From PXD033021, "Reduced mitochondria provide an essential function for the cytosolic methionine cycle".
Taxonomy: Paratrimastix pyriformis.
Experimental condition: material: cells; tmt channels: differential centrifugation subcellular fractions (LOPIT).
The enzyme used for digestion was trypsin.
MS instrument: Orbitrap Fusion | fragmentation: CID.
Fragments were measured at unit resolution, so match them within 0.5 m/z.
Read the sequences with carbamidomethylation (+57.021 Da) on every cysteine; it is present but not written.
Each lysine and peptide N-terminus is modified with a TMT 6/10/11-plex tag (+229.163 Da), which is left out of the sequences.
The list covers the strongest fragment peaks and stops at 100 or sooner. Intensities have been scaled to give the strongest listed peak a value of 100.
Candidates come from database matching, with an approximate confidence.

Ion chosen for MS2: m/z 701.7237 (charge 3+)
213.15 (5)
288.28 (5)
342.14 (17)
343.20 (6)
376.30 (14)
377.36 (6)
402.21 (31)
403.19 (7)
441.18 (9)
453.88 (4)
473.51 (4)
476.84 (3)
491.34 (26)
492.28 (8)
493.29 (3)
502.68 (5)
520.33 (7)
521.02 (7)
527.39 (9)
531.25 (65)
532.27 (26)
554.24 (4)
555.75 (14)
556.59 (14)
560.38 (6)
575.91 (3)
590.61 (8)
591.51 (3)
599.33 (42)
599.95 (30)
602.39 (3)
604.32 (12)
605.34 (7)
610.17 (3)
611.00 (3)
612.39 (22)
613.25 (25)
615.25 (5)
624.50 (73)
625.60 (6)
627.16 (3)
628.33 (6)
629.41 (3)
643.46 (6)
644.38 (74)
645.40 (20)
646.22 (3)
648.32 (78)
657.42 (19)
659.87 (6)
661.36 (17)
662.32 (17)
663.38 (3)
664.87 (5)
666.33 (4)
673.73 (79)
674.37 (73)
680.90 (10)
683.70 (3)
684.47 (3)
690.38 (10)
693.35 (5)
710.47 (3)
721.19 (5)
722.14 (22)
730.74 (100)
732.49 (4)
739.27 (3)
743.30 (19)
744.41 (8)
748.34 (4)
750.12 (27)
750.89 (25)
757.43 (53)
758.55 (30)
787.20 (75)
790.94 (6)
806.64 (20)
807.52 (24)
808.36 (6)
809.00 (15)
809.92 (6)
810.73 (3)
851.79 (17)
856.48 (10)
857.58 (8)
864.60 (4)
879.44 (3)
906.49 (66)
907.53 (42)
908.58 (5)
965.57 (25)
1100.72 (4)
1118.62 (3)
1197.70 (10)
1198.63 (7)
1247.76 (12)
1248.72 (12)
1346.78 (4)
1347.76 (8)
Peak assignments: 288.28 = y2 | 402.21 = y3 | 531.25 = y4 | 644.38 = y5 | 757.43 = y6 | 856.48 = y7 | 1197.70 = y10 | 599.33 = y10++ | 680.90 = y11++ | 527.39 = b3 | 628.33 = b4 | 743.30 = b5 | 906.49 = b6 | 1118.62 = b8 | 1247.76 = b9 | 624.50 = b9++ | 1346.78 = b10 | 673.73 = b10++ | 730.74 = b11++ | 787.20 = b12++ | 851.79 = b13++ | 615.25 = b9-H2O++ | 664.87 = b10-H2O++ | 403.19 = y3 isotope | 532.27 = y4 isotope | 629.41 = b4 isotope | 645.40 = y5 isotope | 744.41 = b5 isotope | 758.55 = y6 isotope | 907.53 = b6 isotope | 1198.63 = y10 isotope
Possible sequences:
* LAITDYPDEVLIENIR	very high, 99%
Mods: only the fixed ones; Matched intensity: 54%; Bond coverage: 11 of 15; From protein: Nicotinamide nmethyltransferase (PAPYR_5036, A0ABQ8UNT9); Residues: 117-132; Measured neutral mass: 2102.149 Da